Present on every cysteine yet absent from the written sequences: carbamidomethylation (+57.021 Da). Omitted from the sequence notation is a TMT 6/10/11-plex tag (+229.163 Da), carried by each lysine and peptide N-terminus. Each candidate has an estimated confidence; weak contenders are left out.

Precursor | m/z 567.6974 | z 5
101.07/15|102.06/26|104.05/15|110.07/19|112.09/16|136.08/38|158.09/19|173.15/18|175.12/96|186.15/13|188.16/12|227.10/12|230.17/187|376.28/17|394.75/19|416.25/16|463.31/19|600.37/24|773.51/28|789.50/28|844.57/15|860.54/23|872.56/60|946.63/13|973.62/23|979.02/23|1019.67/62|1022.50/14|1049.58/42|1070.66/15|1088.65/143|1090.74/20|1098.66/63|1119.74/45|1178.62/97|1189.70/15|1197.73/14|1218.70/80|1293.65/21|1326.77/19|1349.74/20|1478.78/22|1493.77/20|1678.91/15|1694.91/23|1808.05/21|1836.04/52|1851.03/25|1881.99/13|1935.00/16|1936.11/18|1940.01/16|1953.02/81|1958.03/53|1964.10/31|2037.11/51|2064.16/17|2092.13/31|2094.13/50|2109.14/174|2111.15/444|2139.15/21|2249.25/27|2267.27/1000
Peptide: DIGKPEVEYDCDNLQHSK - strong, 90%
Share of listed intensity explained: 14%
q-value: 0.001
Taxon: Homo sapiens
Precursor neutral mass: 2833.451 Da
Marked peaks:
230.17  whole tag
1098.66  b6
872.56  b4
136.08  immonium Y
102.06  immonium E
600.37  y3
1326.77  b8
110.07  immonium H
463.31  y2
376.28  y1
844.57  a4
1070.66  a6
101.07  immonium Q
1197.73  b7

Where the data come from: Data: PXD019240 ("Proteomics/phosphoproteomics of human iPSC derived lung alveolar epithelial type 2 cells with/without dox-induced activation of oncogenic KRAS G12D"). The sample derives from Homo sapiens. The sample: strain: iPSC line with NKX2-1 GFP and SFTPC tdTomato reporters; material: iPSC-derived alveolar epithelial type 2 cells; genotype: doxycycline-inducible KRAS G12D in AAVS1; extract: whole proteome; tmt mix: doxycycline vs vehicle. Cleaved with trypsin. The peptides were measured on Q Exactive HF-X. The software merged each recognised isotope cluster into one peak at charge 1.